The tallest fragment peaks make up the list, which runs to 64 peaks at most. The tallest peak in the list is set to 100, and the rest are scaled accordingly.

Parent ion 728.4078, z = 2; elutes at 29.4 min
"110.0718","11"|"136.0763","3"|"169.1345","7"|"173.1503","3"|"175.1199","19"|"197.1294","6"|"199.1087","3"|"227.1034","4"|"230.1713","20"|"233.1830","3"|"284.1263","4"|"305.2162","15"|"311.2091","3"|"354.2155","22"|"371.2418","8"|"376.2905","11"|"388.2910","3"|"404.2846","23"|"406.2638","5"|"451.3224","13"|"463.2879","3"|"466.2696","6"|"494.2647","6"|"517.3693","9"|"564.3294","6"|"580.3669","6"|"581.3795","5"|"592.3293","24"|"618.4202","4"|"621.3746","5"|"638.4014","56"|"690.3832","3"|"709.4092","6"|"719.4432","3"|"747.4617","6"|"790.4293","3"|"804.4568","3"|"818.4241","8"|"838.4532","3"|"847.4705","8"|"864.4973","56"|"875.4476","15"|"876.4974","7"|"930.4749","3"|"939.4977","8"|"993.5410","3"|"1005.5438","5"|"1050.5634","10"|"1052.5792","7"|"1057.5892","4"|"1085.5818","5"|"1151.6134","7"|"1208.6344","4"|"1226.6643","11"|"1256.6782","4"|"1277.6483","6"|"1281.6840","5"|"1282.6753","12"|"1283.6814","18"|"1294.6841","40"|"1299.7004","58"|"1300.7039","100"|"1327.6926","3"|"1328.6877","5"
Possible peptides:
1. [+304.2071]-TGEPEGPLPVR (90%)
Calculated mass: 1454.8054 Da; Precursor error: -3.0 ppm; Intensity explained: 38%; Bond coverage: 7 of 10; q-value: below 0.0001; Species: Mus musculus; Residues the ladder does not order: P4-E5, P7-L8, P9-V10
Fragment annotation: {"y1": 175.12, "int GEP": 284.13, "intact tag": 305.22, "y3-NH3": 354.22, "y3": 371.24, "b1": 406.26, "b2": 463.29, "int PEGPL": 494.26, "a3": 564.33, "y5": 581.38, "b3": 592.33, "y6-NH3": 621.37, "y6": 638.40, "a5": 790.43, "b5": 818.42, "y8-NH3": 847.47, "y8": 864.50, "b6": 875.45, "y9": 993.54, "y10": 1050.56, "a8": 1057.59, "b8": 1085.58}
Probably mixed in: [+304.2071]-VITEEEK[+304.2071], 2+, precursor 728.43. Ions: y1 451.32, b2 517.37, y2 580.37, b3 618.42, y3 709.41, b4 747.46, y4 838.45, y5 939.50, b6 1005.54, y6 1052.58

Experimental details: Organism(s): Mus musculus. Sample details: material: medial prefrontal cortex. The enzyme used for digestion was trypsin. MS instrument: Orbitrap Fusion Lumos.